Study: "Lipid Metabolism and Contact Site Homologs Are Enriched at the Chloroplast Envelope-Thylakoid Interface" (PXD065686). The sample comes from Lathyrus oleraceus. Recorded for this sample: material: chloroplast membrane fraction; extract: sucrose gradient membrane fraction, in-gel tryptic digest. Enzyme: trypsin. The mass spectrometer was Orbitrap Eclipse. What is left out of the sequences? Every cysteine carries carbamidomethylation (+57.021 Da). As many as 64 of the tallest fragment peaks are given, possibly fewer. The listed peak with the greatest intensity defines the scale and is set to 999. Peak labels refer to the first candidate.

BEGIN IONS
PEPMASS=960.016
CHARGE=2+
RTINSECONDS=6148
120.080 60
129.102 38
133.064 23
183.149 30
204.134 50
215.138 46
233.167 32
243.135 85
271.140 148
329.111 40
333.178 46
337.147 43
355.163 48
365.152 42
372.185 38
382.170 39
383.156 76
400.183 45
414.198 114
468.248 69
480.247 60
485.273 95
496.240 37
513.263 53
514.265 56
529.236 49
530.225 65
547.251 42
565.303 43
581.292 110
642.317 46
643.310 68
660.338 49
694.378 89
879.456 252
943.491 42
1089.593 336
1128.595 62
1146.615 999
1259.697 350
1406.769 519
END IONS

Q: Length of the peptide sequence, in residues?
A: 18 residues.

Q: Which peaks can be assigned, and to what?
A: imm(F) at 120.08, y1-H2O+ at 129.10, y2+ at 204.13, a2+ at 215.14, b2+ at 243.14, int NGV at 271.14, y3+ at 333.18, int ENGV at 400.18, b4+ at 414.20, y4+ at 480.25, a5+ at 485.27, b5-NH3+ at 496.24, b5+ at 513.26, y11-NH3++ at 565.30, y5+ at 581.29, b6-H2O+ at 642.32, b6-NH3+ at 643.31, b6+ at 660.34, y6+ at 694.38, y8+ at 879.46, y10+ at 1089.59, y11-H2O+ at 1128.60, y11+ at 1146.62, y12+ at 1259.70, y13+ at 1406.77

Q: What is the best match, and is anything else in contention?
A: IENGVFLGPIGQLTFEGK
Match confidence: high